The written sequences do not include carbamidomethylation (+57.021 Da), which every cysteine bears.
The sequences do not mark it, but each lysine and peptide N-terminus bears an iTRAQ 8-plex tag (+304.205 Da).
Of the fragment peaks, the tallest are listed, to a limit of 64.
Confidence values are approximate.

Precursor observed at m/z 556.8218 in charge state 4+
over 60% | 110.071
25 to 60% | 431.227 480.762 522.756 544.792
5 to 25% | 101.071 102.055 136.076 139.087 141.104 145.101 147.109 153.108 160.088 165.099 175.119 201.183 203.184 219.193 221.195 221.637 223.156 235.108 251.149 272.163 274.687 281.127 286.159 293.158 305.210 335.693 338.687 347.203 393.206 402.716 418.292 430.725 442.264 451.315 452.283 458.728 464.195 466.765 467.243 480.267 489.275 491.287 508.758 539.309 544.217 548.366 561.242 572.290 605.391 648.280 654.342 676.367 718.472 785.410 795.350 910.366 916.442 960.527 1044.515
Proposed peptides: {"HEVDMQVLHLLGPK": "almost certain"}
Modified residues: only the fixed ones | Chemical formula: C86[13C]14H166N26[15N]2O26S | Precursor mass error: -3.5 ppm | Intensity explained: 42% | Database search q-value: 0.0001 | From protein: Glutamine--tRNA ligase (QARS1, A0A452FR55) | Residues: 167-180 | Neutral mass: 2223.258 Da | Order not shown by the fragments: L8-L10
Identified fragments:
m/z 451.315: y1
m/z 548.366: y2
m/z 274.687: y2^2
m/z 605.391: y3
m/z 718.472: y4
m/z 442.264: b1
m/z 221.637: b1^2
m/z 286.159: b2^2
m/z 335.693: b3^2
m/z 785.410: b4
m/z 393.206: b4^2
m/z 916.442: b5
m/z 458.728: b5^2
m/z 1044.515: b6
m/z 522.756: b6^2
m/z 572.290: b7^2
m/z 101.071: imm. Q
m/z 102.055: imm. E
m/z 110.071: imm. H
m/z 305.210: whole tag

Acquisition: The sample material stems from Capra hircus. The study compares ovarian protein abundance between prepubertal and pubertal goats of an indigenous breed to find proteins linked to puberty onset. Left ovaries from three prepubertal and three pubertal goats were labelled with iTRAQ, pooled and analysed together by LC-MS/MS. Conditions of this sample: strain: Anhui white goat; material: ovary; itraq mix: prepubertal and pubertal ovaries. Proteolysis was carried out with trypsin. Acquisition was done on Q Exactive HF.